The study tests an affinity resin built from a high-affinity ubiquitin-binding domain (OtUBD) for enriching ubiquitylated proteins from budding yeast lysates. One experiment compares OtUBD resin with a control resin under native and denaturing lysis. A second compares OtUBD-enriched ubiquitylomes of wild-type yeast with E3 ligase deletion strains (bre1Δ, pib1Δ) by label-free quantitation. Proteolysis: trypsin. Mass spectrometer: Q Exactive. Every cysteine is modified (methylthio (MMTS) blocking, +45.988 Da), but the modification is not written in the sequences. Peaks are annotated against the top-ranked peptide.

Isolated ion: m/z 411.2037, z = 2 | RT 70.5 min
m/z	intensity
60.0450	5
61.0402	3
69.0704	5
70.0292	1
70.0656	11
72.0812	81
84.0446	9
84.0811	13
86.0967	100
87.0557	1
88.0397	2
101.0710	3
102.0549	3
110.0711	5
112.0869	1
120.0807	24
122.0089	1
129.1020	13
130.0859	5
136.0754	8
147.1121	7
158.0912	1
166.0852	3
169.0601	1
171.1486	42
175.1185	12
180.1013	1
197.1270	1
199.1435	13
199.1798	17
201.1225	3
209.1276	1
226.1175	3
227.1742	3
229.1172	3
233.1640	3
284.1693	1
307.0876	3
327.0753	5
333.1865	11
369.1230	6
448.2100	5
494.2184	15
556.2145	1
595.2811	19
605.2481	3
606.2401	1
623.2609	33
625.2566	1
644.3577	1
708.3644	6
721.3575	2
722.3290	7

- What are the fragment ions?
  175.1185 y1, 494.2184 y4, 623.2609 y5, 722.3290 y6, 199.1435 b2, 158.0912 y1-NH3, 307.0876 y2-NH3, 605.2481 y5-H2O, 606.2401 y5-NH3, 171.1486 a2, 201.1225 int. VE-CO, 229.1172 int. VE, 72.0812 Imm-V, 84.0446 Imm-E-H2O, 86.0967 Imm-L/I, 102.0549 Imm-E, 112.0869 Imm-R-NH3

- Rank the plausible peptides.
  VVEGLCR
Confidence: 0.99
Further peaks fit a co-eluting peptide: ILFDSAR, charge 2, m/z 411.23; its peaks: 227.1742 b2, 333.1865 y3, 448.2100 y4, 595.2811 y5, 708.3644 y6